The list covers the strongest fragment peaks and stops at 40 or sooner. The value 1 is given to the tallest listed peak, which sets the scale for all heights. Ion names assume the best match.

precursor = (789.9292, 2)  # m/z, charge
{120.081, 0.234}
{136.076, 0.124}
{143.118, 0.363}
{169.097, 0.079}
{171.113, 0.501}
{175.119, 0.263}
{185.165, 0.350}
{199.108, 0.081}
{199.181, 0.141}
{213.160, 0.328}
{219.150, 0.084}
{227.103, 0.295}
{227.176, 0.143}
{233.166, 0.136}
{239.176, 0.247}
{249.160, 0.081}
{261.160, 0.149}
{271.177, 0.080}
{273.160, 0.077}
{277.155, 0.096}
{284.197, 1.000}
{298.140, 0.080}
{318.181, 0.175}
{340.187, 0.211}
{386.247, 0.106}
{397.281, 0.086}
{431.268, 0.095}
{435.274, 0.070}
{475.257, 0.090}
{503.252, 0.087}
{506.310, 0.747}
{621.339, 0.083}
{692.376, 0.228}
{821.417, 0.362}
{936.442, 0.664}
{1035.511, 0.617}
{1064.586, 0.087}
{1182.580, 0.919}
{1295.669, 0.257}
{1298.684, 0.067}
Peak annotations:
175.119 y1
435.274 y3
506.310 y4
621.339 y5
692.376 y6
821.417 y7
936.442 y8
1035.511 y9
1182.580 y10
1295.669 y11
171.113 b2
284.197 b3
397.281 b4
271.177 y2-NH3
143.118 a2
199.181 internal LL-CO
227.176 internal LL
233.166 internal LF-CO
261.160 internal LF
475.257 internal LFVD
120.081 F immonium
Putative peptide: GLLLFVDEADAFLR (firm)
Chemical formula: C74H115N17O21
Calculated mass: 1577.8453 Da
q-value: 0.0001
Taxon: Mus musculus
Order not fixed by the main ion series: G1-L2, F12-L13

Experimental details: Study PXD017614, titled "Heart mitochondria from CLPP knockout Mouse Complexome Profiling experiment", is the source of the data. Biological source: Mus musculus. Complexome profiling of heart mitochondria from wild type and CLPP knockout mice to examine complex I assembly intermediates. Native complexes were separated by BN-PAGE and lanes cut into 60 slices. The sample: material: heart mitochondria; extract: digitonin, BN-PAGE gel slices. Digested with trypsin. The spectra were recorded on Q Exactive. The software merged each recognised isotope cluster into one peak at charge 1.